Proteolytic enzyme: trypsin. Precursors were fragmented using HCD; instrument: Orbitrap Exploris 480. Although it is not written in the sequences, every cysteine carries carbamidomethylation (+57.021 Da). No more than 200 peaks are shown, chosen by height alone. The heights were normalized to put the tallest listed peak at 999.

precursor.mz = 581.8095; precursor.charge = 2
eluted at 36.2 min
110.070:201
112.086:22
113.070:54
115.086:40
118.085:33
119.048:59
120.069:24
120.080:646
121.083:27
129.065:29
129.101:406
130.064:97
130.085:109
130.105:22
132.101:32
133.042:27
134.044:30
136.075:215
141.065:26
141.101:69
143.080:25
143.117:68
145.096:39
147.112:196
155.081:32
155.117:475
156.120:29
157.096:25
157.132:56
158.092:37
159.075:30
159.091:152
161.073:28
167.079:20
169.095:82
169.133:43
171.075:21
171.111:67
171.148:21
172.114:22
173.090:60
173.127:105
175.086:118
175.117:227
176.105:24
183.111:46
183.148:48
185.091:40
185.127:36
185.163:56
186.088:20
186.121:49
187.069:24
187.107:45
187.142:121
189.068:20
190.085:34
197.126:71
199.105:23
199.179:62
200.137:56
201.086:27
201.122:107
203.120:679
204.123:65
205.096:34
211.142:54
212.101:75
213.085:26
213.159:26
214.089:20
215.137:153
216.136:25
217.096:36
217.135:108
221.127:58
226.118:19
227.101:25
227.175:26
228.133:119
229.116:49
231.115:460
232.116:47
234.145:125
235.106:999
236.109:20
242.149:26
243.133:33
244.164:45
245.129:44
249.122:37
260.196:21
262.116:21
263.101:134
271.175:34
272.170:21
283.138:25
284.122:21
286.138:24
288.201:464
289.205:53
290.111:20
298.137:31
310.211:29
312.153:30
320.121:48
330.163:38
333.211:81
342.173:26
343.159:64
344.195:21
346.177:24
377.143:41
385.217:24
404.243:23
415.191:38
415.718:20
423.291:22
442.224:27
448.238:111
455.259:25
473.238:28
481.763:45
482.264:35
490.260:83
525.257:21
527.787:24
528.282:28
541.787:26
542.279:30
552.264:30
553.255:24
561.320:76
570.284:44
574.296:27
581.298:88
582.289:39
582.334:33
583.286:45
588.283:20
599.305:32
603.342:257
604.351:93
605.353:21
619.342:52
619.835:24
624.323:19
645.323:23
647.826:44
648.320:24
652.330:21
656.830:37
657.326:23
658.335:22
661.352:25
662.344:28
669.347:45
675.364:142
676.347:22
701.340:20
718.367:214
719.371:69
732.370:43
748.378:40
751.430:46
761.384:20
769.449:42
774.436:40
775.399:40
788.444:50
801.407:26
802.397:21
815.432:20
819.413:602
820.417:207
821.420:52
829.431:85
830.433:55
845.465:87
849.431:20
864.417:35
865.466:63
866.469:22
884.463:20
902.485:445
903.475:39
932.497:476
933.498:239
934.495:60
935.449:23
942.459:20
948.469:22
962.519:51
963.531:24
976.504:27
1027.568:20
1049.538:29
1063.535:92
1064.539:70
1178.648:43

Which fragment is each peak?
| m/z | ion |
|---|---|
| 175.117 | y1 |
| 288.201 | y2 |
| 490.260 | y4 |
| 603.342 | y5 |
| 718.367 | y6 |
| 819.413 | y7 |
| 932.497 | y8 |
| 1063.535 | y9 |
| 231.115 | b2 |
| 344.195 | b3 |
| 158.092 | y1-NH3 |
| 271.175 | y2-NH3 |
| 385.217 | y3-H2O |
| 701.340 | y6-NH3 |
| 801.407 | y7-H2O |
| 203.120 | a2 |
| 312.153 | int(ITD-H2O) |
| 330.163 | int(ITD) |
| 346.177 | int(MIT) |
| 112.086 | immonium R-NH3 |
| 204.123 | a2 13C |
| 232.116 | b2 13C |
| 289.205 | y2 13C |
| 719.371 | y6 13C |
| 820.417 | y7 13C |
| 821.420 | y7 13C2 |
| 933.498 | y8 13C |
| 934.495 | y8 13C2 |
| 1064.539 | y9 13C |

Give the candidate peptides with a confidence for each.
- VMITDISDLR: 0.99

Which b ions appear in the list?
b2 and b3.

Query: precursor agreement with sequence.
By calculation the m/z is 581.8105, which means an error of -1.6 ppm.